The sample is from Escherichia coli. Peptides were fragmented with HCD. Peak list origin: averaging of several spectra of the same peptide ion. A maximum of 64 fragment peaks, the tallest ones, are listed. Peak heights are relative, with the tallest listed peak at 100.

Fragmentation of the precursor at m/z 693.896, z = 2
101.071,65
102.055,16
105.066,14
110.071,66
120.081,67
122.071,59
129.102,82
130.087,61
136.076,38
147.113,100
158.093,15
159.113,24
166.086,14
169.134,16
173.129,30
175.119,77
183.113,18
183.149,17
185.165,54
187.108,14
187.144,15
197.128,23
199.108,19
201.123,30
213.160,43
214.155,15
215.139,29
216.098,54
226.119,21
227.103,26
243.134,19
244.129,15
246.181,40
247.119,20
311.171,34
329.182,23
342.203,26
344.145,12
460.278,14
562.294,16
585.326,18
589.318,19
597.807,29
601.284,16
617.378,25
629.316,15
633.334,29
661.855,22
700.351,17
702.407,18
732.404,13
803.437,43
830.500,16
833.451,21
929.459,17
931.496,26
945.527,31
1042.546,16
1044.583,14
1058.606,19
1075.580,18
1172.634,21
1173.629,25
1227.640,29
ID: ISQIDKLEDVVK
Confidence in the match: 0.99
Elemental formula: C61H107N15O21 | Calculated monoisotopic mass: 1385.7766 Da | Bond coverage: 10 of 11 | Source protein: Acetolactate synthase isozyme 1 small subunit (ilvN, P0ADF8) | Residues: 66-77 | Taxon: Escherichia coli
Assigned peaks: Imm-Q (101.071), Imm-E (102.055), y1-H2O (129.102), y1-NH3 (130.087), y1 (147.113), a2 (173.129), b2-H2O (183.113), b2 (201.123), y2 (246.181), b3-H2O (311.171), b3 (329.182), internal EDV (344.145), y4 (460.278), y10-NH3++ (585.326), y5 (589.318), y6 (702.407), y7 (830.500), y8 (945.527), b9 (1042.546), y9 (1058.606)